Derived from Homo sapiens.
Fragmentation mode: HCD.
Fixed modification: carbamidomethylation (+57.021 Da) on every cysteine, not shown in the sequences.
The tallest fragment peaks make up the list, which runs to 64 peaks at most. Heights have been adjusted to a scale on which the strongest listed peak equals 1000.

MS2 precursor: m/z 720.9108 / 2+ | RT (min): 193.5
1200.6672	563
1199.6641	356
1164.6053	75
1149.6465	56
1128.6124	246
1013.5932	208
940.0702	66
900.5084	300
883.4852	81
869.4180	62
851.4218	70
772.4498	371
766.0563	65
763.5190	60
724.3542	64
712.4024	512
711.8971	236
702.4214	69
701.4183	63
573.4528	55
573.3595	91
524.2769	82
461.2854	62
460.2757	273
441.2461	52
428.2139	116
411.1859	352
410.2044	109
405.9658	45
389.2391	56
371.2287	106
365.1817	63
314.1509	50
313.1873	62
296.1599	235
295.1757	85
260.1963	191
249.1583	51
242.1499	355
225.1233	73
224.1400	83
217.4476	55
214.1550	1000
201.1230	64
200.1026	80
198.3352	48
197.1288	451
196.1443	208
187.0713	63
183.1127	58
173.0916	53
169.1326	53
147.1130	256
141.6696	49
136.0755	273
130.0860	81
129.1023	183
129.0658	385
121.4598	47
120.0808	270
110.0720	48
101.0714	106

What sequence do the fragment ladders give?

Precursor record: m/z 720.9108 | charge 2+ | neutral mass 1439.807 Da.

y ions in order from the C-terminus, measured from water plus a proton (19.018):
y1 147.1130: +128.0952 = K
y2 260.1963: +113.0833 = L/I
y3 389.2391: +129.0428 = E
y4 460.2757: +71.0366 = A
y5 573.3595: +113.0838 = L/I
y6 701.4183: +128.0588 = Q
y7 772.4498: +71.0315 = A
y8 900.5084: +128.0586 = Q
y9 1013.5932: +113.0848 = L/I
y10 1128.6124: +115.0192 = D
y11 1199.6641: +71.0517 = A
MH+ minus the last y ion: 241.15 = perhaps L/I + Q (order unknown)

b series, read from the N-terminus, starting from a proton (1.007):
b2 242.1499: +241.1426 = perhaps L/I + Q (order unknown)
b3 313.1873: +71.0374 = A
b4 428.2139: +115.0266 = D

From these steps alone: (241.1426 Da)ADLQAQLAELK. Any L could be I.

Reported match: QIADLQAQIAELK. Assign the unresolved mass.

QI accounts for the 241.1426 gap (calc. 241.143).
The peptide's calculated mass is 1439.798 Da.

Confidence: high, 99%
Identified fragments: a1 at 101.07, y1-H2O at 129.10, y1-NH3 at 130.09, y1 at 147.11, AD internal at 187.07, QA internal at 200.10, a2 at 214.16, b2-H2O at 224.14, b2-NH3 at 225.12, b2 at 242.15, y2 at 260.20, b3-H2O at 295.18, b3-NH3 at 296.16, b3 at 313.19, y3-H2O at 371.23, y3 at 389.24, b4-H2O at 410.20, b4-NH3 at 411.19, b4 at 428.21, LQAQ internal at 441.25, y4 at 460.28, b5-NH3 at 524.28, y5 at 573.36, y6 at 701.42, p-H2O(2+) at 711.90, y7 at 772.45, b8-NH3 at 851.42, y8-NH3 at 883.49, y8 at 900.51, y9 at 1013.59, y10 at 1128.61, y11 at 1199.66